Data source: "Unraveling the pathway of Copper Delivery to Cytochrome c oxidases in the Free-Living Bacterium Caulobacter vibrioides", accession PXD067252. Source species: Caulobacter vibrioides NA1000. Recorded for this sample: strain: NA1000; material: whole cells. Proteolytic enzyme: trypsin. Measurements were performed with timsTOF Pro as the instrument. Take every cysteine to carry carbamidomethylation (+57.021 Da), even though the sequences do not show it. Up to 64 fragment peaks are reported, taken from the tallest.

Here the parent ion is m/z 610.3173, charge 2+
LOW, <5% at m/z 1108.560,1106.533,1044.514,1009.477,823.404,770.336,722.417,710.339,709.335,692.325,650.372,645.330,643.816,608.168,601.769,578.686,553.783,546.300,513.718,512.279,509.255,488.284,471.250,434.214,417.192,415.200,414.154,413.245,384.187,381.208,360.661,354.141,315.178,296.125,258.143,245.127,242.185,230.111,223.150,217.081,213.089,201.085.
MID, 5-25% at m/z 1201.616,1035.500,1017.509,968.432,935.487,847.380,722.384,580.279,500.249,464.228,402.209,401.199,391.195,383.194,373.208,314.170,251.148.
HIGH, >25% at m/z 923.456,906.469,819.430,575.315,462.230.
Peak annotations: [(201.085, "internal-AE"), (217.081, "internal-ES"), (245.127, "internal-PF"), (314.170, "b3"), (373.208, "a4"), (383.194, "b4-H2O"), (391.195, "y3"), (401.199, "b4"), (462.230, "y4"), (509.255, "y9-H2O++"), (553.783, "y10++"), (575.315, "y5"), (645.330, "b6"), (722.384, "y6"), (819.430, "y7"), (906.469, "y8"), (1017.509, "y9-H2O"), (1035.500, "y9"), (1106.533, "y10")]
Leading candidate: LAESPFIATDR [0.99]
Modified residues: none
Molecular formula: C54H86N14O18
Theoretical neutral mass: 1218.6245 Da
Mass error: -3.6 ppm
Bond coverage: 8 of 10
Source protein: Glutathione S-transferase (CCNA_02170, A0A0H3CBC9)
Location: 149-159
Protein's organism: Caulobacter vibrioides
Residues the ladder does not order: T9-R11